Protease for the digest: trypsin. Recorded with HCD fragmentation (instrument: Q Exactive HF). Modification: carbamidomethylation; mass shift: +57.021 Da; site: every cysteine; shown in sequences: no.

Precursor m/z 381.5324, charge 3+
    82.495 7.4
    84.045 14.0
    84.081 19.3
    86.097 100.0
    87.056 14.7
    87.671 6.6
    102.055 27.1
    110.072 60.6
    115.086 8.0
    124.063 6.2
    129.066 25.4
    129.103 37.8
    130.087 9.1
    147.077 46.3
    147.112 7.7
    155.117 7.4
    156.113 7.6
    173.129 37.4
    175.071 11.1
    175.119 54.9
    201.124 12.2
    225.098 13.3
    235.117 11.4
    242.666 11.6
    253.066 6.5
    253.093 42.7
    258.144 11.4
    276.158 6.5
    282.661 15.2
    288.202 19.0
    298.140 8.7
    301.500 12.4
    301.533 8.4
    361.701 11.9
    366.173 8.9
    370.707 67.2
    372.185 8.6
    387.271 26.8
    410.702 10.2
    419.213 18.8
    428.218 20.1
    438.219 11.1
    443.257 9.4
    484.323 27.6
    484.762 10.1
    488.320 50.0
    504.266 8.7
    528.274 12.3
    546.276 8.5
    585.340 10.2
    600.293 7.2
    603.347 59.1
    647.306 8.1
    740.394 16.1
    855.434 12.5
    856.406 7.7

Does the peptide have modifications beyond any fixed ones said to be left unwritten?
No modifications to list.

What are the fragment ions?
175.12 = y_1+; 288.20 = y_2+; 387.27 = y_3+; 488.32 = y_4+; 603.35 = y_5+; 370.71 = y_6++; 855.43 = y_7+; 428.22 = y_7++; 484.76 = y_8++; 528.27 = y_9++; 175.07 = b_2+; 585.34 = y_5-H2O+; 361.70 = y_6-H2O++; 419.21 = y_7-H2O++; 147.08 = a_2+; 173.13 = internal-SL-CO; 201.12 = internal-SL; 225.10 = internal-DH-CO; 253.09 = internal-DH; 86.10 = immonium L/I; 110.07 = immonium H

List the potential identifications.
SSLDHDTVLR
Assignment confidence: very high
Next best: -

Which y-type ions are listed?
y1, y2, y3, y4, y5, y6, y7, y8 and y9.

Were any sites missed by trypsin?
The peptide contains none.